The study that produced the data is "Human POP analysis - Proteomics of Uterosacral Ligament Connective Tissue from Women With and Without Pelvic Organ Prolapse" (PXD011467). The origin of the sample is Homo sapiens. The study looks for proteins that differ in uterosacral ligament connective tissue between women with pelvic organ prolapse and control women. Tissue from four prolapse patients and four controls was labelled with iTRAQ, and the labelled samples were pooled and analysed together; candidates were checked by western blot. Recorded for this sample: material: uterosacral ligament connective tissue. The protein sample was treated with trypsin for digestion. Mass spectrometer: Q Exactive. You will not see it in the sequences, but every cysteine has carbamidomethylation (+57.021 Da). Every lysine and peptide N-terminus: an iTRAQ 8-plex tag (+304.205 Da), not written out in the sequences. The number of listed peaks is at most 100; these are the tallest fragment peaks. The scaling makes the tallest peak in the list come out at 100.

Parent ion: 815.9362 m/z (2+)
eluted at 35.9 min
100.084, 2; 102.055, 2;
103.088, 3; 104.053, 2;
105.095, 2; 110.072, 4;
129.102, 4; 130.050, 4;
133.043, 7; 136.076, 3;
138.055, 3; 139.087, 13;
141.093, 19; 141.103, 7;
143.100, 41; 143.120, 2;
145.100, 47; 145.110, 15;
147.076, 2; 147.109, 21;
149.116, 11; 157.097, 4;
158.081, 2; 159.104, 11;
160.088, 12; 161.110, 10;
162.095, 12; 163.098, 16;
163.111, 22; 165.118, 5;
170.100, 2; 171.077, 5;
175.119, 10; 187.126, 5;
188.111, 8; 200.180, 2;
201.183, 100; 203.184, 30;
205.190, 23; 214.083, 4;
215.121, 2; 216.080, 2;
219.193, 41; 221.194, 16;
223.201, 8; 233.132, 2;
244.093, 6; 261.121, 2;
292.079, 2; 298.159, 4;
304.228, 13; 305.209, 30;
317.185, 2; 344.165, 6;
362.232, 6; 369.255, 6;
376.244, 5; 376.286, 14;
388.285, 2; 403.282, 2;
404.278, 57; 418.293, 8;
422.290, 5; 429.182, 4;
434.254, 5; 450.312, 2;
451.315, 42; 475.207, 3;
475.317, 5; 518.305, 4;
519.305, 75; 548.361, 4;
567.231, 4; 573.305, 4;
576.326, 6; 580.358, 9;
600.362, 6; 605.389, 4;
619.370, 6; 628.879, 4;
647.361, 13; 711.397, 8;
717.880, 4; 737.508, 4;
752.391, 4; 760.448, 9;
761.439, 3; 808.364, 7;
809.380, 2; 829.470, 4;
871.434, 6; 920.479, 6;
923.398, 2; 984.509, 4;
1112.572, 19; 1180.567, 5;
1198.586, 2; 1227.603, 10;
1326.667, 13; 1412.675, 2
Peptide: VDGALCMEK - 99%
Calculated mass: 1629.8680 Da
Share of listed intensity explained: 32%
Cleavages seen: 8 of 8
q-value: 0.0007
Protein match: Hemopexin (HPX, P02790)
Taxon: Homo sapiens
Neutral mass: 1629.858 Da
Order not fixed by the main ion series: none
Explained peaks:
451.315  y1
580.358  y2
711.397  y3
871.434  y4
984.509  y5
1112.572  y7
1227.603  y8
404.278  b1
519.305  b2
576.326  b3
647.361  b4
760.448  b5
920.479  b6
1180.567  b8
376.286  a1
619.370  a4
244.093  int(DGA)
102.055  imm E
104.053  imm M
133.043  imm C(cam)
305.209  intact tag